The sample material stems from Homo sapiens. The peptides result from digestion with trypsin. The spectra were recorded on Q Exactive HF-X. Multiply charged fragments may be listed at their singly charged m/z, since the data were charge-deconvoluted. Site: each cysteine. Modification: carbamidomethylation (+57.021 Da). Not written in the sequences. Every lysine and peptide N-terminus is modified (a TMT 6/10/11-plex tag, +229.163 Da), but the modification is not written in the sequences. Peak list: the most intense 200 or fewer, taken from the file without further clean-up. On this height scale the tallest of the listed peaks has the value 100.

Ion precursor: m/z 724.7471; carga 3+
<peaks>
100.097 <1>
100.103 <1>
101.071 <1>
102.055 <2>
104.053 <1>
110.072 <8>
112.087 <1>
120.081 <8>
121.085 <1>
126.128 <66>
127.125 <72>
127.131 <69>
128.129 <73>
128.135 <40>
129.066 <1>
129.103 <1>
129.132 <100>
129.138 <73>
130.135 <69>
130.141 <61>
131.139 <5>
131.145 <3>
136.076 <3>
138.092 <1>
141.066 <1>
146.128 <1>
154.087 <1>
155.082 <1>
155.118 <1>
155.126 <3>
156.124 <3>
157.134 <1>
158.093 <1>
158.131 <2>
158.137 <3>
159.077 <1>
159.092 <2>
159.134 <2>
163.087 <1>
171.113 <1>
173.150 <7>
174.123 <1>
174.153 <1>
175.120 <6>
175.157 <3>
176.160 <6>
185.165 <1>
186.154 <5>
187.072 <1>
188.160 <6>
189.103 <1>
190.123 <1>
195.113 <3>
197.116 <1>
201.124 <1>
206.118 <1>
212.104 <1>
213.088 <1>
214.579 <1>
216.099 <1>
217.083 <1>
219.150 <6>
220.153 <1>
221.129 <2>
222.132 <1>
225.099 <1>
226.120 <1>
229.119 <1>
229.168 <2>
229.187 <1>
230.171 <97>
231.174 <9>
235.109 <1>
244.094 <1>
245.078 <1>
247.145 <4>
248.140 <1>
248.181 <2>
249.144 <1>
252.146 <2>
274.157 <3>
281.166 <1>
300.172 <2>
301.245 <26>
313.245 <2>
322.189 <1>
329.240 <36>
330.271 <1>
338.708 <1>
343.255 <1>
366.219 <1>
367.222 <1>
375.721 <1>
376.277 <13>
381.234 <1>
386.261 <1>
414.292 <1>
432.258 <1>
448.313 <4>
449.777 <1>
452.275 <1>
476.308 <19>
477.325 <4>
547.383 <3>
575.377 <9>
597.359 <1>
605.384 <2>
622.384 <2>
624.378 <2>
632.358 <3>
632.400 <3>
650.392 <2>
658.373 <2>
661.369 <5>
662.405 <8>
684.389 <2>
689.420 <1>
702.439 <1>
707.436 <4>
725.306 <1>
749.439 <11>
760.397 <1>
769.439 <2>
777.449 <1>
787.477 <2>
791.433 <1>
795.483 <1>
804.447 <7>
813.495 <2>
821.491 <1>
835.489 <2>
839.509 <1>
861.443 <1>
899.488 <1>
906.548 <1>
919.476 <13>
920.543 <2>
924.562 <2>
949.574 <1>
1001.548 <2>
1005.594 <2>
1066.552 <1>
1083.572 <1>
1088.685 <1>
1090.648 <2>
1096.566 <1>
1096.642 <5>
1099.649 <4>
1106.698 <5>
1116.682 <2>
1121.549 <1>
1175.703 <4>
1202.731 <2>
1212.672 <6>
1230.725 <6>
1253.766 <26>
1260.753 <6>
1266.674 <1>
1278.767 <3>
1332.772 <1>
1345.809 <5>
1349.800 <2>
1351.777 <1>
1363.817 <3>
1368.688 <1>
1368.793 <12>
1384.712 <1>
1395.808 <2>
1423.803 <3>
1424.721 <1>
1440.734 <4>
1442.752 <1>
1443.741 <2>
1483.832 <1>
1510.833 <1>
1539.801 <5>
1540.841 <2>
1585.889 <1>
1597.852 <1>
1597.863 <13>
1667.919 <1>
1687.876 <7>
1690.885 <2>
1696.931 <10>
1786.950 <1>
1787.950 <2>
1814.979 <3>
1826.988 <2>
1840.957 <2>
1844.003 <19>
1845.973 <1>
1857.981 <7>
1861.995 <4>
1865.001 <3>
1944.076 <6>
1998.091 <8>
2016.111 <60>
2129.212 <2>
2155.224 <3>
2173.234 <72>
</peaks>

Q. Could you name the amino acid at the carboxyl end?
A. It is lysine (K).

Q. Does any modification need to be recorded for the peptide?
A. No, there is none to report.

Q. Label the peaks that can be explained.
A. y1+ +K (376.277), y2+ +T (477.325), y3+ +Q (605.384), y4+ +G (662.405), y5+ +S (749.439), y6+ +K (1106.698), y7+ +F (1253.766), y8+ +D (1368.793), y9+ +D (1483.832), y10+ +G (1540.841), y11+ +G (1597.863), y12+ +V (1696.931), y13+ +F (1844.003), b1+ +V (329.240), b2+ +F (476.308), b3+ +V (575.377), b4+ +G (632.400), b5+ +G (689.420), b6+ +D (804.447), b7+ +D (919.476), b8+ +F (1066.552), b9+ +K (1423.803), b10+ +S (1510.833), y5-H2O++ (366.219), y6-H2O+ (1088.685), y8-NH3+ (1351.777), y13-NH3+ (1826.988), a1+ (301.245), a2+ (448.313), a3+ (547.383), a9+ (1395.808), immonium Q (101.071), immonium F (120.081), whole tag (230.171), reporter ion (126.128), reporter ion (127.125), reporter ion (127.131), reporter ion (128.129), reporter ion (128.135), reporter ion (129.132), reporter ion (129.138), reporter ion (130.135), reporter ion (130.141), reporter ion (131.139), reporter ion (131.145), immonium F iso1 (121.085), whole tag iso1 (231.174)

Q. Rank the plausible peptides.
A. VFVGGDDFKSGQTK
ID confidence: almost certain

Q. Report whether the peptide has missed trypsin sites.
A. Cleavage was missed after K9, for a total of 1.

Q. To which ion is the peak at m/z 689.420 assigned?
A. m/z 689.420 is b5+: the first 5 residues (VFVGG), charge 1+.

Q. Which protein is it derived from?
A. Inositol-3-phosphate synthase 1 (ISYNA1, Q9NPH2), residues 297 to 310.